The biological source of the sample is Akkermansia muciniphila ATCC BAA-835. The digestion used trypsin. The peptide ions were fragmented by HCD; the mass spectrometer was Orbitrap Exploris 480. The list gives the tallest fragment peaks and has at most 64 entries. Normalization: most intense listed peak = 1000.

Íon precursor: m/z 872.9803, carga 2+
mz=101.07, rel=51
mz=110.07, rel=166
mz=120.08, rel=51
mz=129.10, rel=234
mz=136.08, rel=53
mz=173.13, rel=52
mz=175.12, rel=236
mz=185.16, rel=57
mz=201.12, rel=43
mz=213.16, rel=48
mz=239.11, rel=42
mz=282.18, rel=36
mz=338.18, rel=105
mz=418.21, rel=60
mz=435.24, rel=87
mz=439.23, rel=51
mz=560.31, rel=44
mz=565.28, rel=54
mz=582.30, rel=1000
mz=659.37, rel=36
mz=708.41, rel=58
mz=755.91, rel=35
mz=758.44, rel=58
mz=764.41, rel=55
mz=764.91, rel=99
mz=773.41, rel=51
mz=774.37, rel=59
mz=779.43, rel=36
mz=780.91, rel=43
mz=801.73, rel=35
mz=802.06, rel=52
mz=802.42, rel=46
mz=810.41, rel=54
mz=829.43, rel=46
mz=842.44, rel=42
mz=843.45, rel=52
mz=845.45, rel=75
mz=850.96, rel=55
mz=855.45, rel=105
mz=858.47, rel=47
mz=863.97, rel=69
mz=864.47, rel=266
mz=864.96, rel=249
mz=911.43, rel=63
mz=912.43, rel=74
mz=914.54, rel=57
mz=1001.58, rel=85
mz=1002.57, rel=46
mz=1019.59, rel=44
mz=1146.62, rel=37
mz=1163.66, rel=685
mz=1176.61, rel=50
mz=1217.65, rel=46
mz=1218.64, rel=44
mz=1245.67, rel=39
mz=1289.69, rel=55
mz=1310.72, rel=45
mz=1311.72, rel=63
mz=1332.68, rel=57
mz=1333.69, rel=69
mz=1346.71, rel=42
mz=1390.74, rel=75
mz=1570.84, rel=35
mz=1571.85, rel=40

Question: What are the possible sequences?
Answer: SLHTLNIRLDFPYR (0.99)

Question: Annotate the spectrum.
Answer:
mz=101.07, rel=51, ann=?
mz=110.07, rel=166, ann=imm(H)
mz=120.08, rel=51, ann=imm(F)
mz=129.10, rel=234, ann=?
mz=136.08, rel=53, ann=imm(Y)
mz=173.13, rel=52, ann=a2
mz=175.12, rel=236, ann=y1
mz=185.16, rel=57, ann=?
mz=201.12, rel=43, ann=b2
mz=213.16, rel=48, ann=?
mz=239.11, rel=42, ann=int(HT)
mz=282.18, rel=36, ann=?
mz=338.18, rel=105, ann=b3
mz=418.21, rel=60, ann=y3-17
mz=435.24, rel=87, ann=y3
mz=439.23, rel=51, ann=b4
mz=560.31, rel=44, ann=?
mz=565.28, rel=54, ann=y4-17
mz=582.30, rel=1000, ann=y4
mz=659.37, rel=36, ann=?
mz=708.41, rel=58, ann=?
mz=755.91, rel=35, ann=?
mz=758.44, rel=58, ann=?
mz=764.41, rel=55, ann=y12-17(2+)
mz=764.91, rel=99, ann=y12-17(2+) isotope
mz=773.41, rel=51, ann=?
mz=774.37, rel=59, ann=?
mz=779.43, rel=36, ann=?
mz=780.91, rel=43, ann=?
mz=801.73, rel=35, ann=?
mz=802.06, rel=52, ann=?
mz=802.42, rel=46, ann=?
mz=810.41, rel=54, ann=y6
mz=829.43, rel=46, ann=?
mz=842.44, rel=42, ann=?
mz=843.45, rel=52, ann=?
mz=845.45, rel=75, ann=?
mz=850.96, rel=55, ann=?
mz=855.45, rel=105, ann=?
mz=858.47, rel=47, ann=?
mz=863.97, rel=69, ann=precursor-18(2+)
mz=864.47, rel=266, ann=precursor-17(2+)
mz=864.96, rel=249, ann=?
mz=911.43, rel=63, ann=?
mz=912.43, rel=74, ann=?
mz=914.54, rel=57, ann=?
mz=1001.58, rel=85, ann=?
mz=1002.57, rel=46, ann=?
mz=1019.59, rel=44, ann=?
mz=1146.62, rel=37, ann=b10-17
mz=1163.66, rel=685, ann=b10
mz=1176.61, rel=50, ann=y9-17
mz=1217.65, rel=46, ann=?
mz=1218.64, rel=44, ann=?
mz=1245.67, rel=39, ann=?
mz=1289.69, rel=55, ann=y10-17
mz=1310.72, rel=45, ann=b11
mz=1311.72, rel=63, ann=b11 isotope
mz=1332.68, rel=57, ann=?
mz=1333.69, rel=69, ann=?
mz=1346.71, rel=42, ann=?
mz=1390.74, rel=75, ann=b12-17
mz=1570.84, rel=35, ann=b13
mz=1571.85, rel=40, ann=b13 isotope